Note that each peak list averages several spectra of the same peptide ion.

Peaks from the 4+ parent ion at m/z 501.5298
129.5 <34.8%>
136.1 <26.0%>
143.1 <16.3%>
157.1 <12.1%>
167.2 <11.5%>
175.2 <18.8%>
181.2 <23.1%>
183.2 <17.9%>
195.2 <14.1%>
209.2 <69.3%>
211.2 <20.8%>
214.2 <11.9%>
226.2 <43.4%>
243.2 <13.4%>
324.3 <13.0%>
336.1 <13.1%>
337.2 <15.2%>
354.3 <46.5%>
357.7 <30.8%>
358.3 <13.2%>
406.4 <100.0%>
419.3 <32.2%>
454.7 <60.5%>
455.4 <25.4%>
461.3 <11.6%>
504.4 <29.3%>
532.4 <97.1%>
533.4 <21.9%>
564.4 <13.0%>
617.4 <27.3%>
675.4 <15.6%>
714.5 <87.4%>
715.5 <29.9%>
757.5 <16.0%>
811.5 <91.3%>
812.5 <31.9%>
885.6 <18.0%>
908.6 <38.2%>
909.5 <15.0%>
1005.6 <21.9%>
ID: HAPIIPQQLPPPPYAHAR
Confidence in the match: confident, 99%
Theoretical neutral mass: 2002.0901 Da
Share of listed intensity explained: 66%
Bonds covered: 11 of 17
Order taken from the database: H1-A2, P3-I4, P6-Q7, Y14-A17
Ions assigned: y_7++ at 406.4, b_5 at 532.4, y_7 at 811.5, y_6 at 714.5, b_2 at 209.2, y_8 at 908.6, b_4 at 419.3, y_7 isotope at 812.5, y_6 isotope at 715.5, a_5 at 504.4, y_5 at 617.4, Y immonium at 136.1, a_2 at 181.2, b_5 isotope at 533.4, y_9 at 1005.6, y_1 at 175.2, b_8 at 885.6, b_7 at 757.5, y_8 isotope at 909.5, y_9+++ at 336.1, y_1-H2O at 157.1

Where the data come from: The biological source of the sample is Zea mays. MS2 fragmentation method: HCD. Expect fragment mass errors of up to 0.5 m/z.